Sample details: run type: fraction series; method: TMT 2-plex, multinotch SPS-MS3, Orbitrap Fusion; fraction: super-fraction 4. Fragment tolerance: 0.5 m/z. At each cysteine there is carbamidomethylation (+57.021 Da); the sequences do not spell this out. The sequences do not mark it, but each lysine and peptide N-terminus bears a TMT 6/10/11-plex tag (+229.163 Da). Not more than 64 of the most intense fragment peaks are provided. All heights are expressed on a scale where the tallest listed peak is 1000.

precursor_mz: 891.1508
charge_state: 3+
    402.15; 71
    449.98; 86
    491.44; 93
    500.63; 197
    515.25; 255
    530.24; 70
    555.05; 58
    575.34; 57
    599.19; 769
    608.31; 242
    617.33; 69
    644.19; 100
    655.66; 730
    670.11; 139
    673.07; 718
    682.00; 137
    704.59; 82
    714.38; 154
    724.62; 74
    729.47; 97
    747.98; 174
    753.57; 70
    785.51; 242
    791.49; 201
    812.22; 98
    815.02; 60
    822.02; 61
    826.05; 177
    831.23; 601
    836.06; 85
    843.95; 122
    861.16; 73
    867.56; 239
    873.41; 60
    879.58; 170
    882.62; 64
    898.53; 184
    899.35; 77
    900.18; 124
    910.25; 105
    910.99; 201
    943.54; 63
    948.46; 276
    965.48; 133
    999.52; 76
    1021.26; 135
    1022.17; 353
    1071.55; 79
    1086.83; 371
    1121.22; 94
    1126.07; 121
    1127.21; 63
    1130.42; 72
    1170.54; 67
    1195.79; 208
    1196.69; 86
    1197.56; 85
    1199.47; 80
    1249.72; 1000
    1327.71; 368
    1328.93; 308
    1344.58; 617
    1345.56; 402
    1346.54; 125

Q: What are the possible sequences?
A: LMTPLLTQSIPLICDESQQVR
Est. probability: 99%

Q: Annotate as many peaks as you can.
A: 402.15 [y3+] | 530.24 [y4+] | 617.33 [y5+] | 1021.26 [y8+] | 1344.58 [y11+] | 673.07 [y11++] | 729.47 [y12++] | 575.34 [b3+] | 785.51 [b5+] | 898.53 [b6+] | 449.98 [b6++] | 999.52 [b7+] | 1327.71 [b10+] | 826.05 [b13++] | 1071.55 [b17++] | 1199.47 [b19++] | 655.66 [b10-H2O++] | 899.35 [b6+ isotope] | 1345.56 [y11+ isotope]

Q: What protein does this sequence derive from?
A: Pre-rRNA-processing protein IPI1 (IPI1, P38803), residues 89 to 109.

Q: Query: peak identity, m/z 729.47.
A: The peak at m/z 729.47 is assigned to y12++, which represents the last 12 residues (IPLICDESQQVR), charge 2+.

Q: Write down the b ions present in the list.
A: b3, b5, b6, b7, b10, b13, b17 and b19.

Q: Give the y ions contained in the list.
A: y3, y4, y5, y8, y11 and y12.